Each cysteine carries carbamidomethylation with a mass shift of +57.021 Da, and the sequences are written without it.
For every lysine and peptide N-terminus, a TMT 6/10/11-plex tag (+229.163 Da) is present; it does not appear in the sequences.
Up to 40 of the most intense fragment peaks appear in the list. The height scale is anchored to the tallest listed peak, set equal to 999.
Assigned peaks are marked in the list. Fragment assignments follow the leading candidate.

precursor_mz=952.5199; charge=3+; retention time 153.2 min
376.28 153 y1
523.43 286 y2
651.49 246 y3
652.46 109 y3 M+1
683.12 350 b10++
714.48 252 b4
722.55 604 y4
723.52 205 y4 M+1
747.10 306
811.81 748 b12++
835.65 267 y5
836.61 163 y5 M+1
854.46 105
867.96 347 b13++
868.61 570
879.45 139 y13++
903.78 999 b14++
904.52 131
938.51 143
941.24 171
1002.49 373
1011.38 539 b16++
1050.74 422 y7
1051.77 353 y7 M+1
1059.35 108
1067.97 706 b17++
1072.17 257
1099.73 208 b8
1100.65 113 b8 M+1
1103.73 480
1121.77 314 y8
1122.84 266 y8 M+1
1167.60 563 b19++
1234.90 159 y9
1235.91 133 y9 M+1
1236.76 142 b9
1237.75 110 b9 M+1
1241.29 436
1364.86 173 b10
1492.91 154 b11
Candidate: QLQDLSGQHQQELASQLAQFK (prob. 0.99)
PTMs: only the fixed ones | Calculated mass: 2854.5343 Da | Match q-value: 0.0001 | Source protein: Centrobin (CNTROB, Q8N137) | Position in protein: 484-504 | Order not shown by the fragments: Q1-D4, L5-Q8, S15-Q16

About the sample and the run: Sampled organism(s): Homo sapiens. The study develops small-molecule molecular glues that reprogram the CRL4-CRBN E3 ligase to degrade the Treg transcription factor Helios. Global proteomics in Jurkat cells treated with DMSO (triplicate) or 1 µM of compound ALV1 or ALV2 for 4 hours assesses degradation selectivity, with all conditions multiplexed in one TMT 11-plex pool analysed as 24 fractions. Experimental condition: run type: fraction series; strain: Jurkat; material: cells; health: T-cell acute lymphoblastic leukemia cell line; time: 4 hours; tmt channels: vehicle (DMSO) x3, ALV1 1 µM, ALV2 1 µM; fraction: 19. Proteins were digested with trypsin. Acquisition details: instrument Orbitrap Fusion Lumos, fragmentation CID. Fragment masses are of low resolution, good to about 0.5 m/z.